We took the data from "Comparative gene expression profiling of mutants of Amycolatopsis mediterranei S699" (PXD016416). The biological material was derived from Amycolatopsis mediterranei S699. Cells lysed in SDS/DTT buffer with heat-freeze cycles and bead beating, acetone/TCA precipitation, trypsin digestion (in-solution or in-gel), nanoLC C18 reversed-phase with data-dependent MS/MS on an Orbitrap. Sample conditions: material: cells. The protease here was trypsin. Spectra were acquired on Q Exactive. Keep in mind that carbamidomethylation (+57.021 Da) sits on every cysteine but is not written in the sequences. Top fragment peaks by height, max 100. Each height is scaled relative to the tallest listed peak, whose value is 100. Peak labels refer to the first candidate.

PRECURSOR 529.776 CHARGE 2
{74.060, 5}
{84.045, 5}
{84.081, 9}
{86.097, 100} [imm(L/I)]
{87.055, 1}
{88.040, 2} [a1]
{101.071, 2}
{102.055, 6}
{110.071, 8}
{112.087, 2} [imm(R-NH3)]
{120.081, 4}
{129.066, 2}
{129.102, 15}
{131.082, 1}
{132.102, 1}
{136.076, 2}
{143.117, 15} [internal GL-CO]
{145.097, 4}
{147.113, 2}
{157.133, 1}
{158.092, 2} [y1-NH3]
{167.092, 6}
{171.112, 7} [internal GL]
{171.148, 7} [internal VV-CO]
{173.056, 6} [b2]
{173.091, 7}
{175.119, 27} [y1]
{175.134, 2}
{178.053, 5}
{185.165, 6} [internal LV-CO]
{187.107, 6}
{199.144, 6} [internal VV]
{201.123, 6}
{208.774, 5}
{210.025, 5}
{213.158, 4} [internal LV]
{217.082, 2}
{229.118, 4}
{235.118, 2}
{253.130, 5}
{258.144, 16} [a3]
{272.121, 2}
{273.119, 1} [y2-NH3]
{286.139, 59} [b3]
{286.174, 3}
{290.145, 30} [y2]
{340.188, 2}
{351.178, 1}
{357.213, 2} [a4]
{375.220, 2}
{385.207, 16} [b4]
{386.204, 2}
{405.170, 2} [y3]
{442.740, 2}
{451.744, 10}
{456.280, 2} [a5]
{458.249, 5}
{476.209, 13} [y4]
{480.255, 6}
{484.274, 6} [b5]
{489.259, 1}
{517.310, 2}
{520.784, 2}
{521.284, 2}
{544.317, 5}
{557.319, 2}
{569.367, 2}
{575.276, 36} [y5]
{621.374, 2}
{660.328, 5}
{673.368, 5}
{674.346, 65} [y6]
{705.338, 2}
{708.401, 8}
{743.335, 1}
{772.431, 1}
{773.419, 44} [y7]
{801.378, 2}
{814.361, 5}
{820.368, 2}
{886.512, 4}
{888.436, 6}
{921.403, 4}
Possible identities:
1) DGLVVVADDR - very high
Theoretical neutral mass: 1057.5404 Da; Explained intensity: 68%; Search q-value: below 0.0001; From protein: Mn-dependent transcriptional regulator (RAM_12290, A0A9R0U7T5); Residues whose order the peaks leave open: D1-G2
Probable co-eluting peptide: LKVEVVTDDTNVEK/3 at m/z 530.28, with y1 147.113, y3 375.220, b5 569.367, y6 705.338, y7 820.368